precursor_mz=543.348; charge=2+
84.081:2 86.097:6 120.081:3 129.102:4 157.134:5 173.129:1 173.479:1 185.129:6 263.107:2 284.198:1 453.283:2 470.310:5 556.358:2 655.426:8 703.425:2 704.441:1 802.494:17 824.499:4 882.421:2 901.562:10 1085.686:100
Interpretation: ALVFGKPVRV
Confidence: probable, 90%
Modifications: none
Calculated monoisotopic mass: 1084.6757 Da
Bond coverage: 4 of 9
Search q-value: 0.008
Protein: Matrin-3 (MATR3, P43243)
Location: 459-468
Observed mass: 1084.681 Da
Residues the ladder does not order: A1-L2, G5-K6, P7-V10
Annotated peaks: immonium K-NH3 (84.081) | immonium L/I (86.097) | immonium F (120.081) | a2 (157.134) | b2 (185.129) | b3 (284.198) | y4-NH3 (453.283) | y4 (470.310) | y6 (655.426) | y7 (802.494) | y8 (901.562) | parent (1085.686)

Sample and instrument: Material from Homo sapiens was analysed. The sample: run type: fraction series; strain: SK-N-MC expressing HLA-A*02:01; material: cells; health: Ewing sarcoma; treatment: untreated; extract: HLA class I peptides (bb7.2 immunoprecipitation); fraction: 3. The workflow contained no protease digestion step. The instrument used was Orbitrap Fusion.